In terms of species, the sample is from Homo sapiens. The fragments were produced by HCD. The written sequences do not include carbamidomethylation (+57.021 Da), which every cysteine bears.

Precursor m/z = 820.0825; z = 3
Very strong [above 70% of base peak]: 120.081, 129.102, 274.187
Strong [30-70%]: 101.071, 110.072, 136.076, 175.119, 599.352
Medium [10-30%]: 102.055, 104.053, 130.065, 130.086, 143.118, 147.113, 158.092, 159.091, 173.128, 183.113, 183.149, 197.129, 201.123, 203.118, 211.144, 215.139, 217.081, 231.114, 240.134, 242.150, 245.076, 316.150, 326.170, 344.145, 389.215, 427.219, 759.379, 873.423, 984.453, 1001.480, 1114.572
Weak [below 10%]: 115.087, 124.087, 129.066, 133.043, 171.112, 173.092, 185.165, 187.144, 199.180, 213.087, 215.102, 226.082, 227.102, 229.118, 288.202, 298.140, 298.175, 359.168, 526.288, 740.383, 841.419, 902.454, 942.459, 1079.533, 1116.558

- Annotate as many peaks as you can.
  175.119 y1 +R
274.187 y2 +V
389.215 y3 +D
599.352 y5 +PI
759.379 y6 +C
873.423 y7 +N
1001.480 y8 +Q
1114.572 y9 +I
902.454 b8
1116.558 b10 +VD
158.092 y1-NH3
984.453 y8-NH3
231.114 b2-H2O
359.168 b3-H2O
298.140 SEV-H2O internal
298.175 PIS internal
316.150 SEV internal
326.170 PID internal
344.145 VDE internal
427.219 PISE internal
526.288 PISEV internal
101.071 immonium Q
102.055 immonium E
120.081 immonium F
133.043 immonium C(cam)

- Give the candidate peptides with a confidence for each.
  FTQPISEVVDEVIQNCPIDVR [confident]

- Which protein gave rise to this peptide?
  Actin-related protein 3 (ACTR3, P61158), residues 292 to 312.

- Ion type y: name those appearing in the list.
  y1, y2, y3, y5, y6, y7, y8 and y9.

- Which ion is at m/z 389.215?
  Identity of m/z 389.215: y3 - the last 3 residues (DVR), charge 1+.